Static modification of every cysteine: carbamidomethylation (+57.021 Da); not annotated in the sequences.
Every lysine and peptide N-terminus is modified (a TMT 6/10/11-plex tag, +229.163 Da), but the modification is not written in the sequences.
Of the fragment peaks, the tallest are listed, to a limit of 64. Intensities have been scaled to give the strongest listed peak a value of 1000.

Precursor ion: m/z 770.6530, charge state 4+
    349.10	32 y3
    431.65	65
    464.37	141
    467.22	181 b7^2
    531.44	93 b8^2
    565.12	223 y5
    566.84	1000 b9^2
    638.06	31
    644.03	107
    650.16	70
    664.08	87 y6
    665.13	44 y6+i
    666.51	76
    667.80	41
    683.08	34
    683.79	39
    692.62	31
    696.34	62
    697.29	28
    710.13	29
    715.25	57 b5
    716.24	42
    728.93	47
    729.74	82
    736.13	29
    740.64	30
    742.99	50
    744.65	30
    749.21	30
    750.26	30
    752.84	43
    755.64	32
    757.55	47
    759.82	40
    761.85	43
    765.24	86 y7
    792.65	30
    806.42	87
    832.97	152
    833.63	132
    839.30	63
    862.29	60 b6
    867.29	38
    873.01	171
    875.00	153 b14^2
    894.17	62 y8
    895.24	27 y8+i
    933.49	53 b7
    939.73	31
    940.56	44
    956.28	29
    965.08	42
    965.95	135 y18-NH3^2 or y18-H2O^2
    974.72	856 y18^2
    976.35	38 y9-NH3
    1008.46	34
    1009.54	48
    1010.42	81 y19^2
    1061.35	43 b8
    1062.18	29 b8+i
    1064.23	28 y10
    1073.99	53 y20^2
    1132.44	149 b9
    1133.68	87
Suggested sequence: VSGELFAQAPVEQYPGIAVETVTDSSR
Posterior probability: 99%
Modified residues: only the fixed ones
Formula: C133[13C]4H216N33[15N]O46
Calculated mass: 3078.5712 Da
Mass error: +3.8 ppm
Share of listed intensity explained: 61%
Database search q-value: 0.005
Source protein: Adaptin ear-binding coat-associated protein 1 (Necap1, Q9CR95)
Organism: Mus musculus
Neutral mass: 3078.583 Da
Residues the ladder does not order: V1-L5, P10-Y14, P15-I17, A18-V19, T23-D24, S25-R27

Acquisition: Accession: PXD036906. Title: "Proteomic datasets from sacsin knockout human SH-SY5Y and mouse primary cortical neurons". The biological material was derived from Mus musculus. Digest: trypsin. Which fragmentation method? CID. Fragment m/z values are accurate only to about 0.5.